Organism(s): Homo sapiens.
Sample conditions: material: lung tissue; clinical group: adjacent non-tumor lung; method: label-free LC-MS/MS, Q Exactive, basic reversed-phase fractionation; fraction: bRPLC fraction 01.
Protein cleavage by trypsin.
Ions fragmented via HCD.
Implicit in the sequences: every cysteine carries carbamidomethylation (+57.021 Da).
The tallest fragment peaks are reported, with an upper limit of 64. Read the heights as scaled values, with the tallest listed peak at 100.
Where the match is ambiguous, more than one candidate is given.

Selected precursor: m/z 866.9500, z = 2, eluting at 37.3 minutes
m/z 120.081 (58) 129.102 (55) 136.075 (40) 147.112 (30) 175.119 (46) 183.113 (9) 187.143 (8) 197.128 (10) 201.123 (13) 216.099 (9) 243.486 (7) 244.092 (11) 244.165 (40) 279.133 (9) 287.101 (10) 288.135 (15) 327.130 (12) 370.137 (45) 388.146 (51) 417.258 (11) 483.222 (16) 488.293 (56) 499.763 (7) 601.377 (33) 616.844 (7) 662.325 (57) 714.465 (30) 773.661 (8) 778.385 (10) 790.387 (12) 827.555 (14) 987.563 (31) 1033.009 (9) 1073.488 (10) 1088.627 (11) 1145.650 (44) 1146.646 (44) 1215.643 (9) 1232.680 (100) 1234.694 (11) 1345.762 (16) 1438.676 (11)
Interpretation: (carb)-AGDTLSGTCLLIANKR 90%
Modified residues: carbamylation on the N-terminus | Formula: C71H125N23O25S | Error: -4.8 ppm | Explained intensity: 55% | Bond coverage: 11 of 15 | Organism: Homo sapiens | Observed mass: 1731.885 Da | Order not shown by the fragments: A1-D3, T8-C9, N14-K15
Assigned peaks:
mz,ion
175.12,y1
183.11,int LS-H2O
201.12,int LS
287.10,b3
370.14,b4-H2O
388.15,b4
417.26,y3
483.22,b5-H2O
488.29,y4
601.38,y5
616.84,y11++
714.47,y6
827.56,y7
1088.63,y9
1145.65,y10
1146.65,y10 iso1
1215.64,y11-NH3
1232.68,y11
1345.76,y12